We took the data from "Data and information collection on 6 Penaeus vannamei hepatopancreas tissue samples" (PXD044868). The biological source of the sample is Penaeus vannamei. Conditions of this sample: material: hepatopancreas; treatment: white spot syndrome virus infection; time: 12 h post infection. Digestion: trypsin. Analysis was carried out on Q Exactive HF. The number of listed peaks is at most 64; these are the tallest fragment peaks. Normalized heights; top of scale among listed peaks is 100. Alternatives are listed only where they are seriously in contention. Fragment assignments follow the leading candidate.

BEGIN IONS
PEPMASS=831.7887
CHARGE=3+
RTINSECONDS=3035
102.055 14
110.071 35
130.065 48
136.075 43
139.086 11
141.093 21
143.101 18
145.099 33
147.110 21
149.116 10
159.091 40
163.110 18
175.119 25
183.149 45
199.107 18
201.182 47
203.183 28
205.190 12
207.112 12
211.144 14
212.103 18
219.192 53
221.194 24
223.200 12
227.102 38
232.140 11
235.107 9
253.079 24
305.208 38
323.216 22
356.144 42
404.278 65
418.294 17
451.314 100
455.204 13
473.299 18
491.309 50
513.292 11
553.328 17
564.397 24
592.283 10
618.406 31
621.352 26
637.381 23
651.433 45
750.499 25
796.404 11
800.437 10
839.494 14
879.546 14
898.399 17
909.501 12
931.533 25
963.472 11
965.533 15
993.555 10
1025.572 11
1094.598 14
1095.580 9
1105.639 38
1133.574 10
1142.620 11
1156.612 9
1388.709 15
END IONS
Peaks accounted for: y1 +K(+304.21) (451.314) | y2 +L (564.397) | y3 +S (651.433) | y4 +V (750.499) | y5 +E (879.546) | y7 +PE (1105.639) | y7++ (553.328) | b1 +(+304.21)-V (404.278) | b2 +S (491.309) | b6 (839.494) | b7 +W (1025.572) | b10 +SFE (1388.709) | b2-H2O (473.299) | b8-H2O (1094.598) | internal EPE (356.144) | E immonium (102.055) | W immonium (159.091)
Possible sequences:
- (+304.21)-VSPPPGWSFEPEEVSLK(+304.21) (confidence 99%)
Formula: C102[13C]14H177N25[15N]2O33
Precursor error: +1.2 ppm
Explained intensity: 36%
Bonds covered: 10 of 16
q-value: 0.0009
Protein's organism: Penaeus vannamei
Precursor neutral mass: 2492.344 Da
Order not shown by the fragments: P3-G6, S8-E10, P11-E12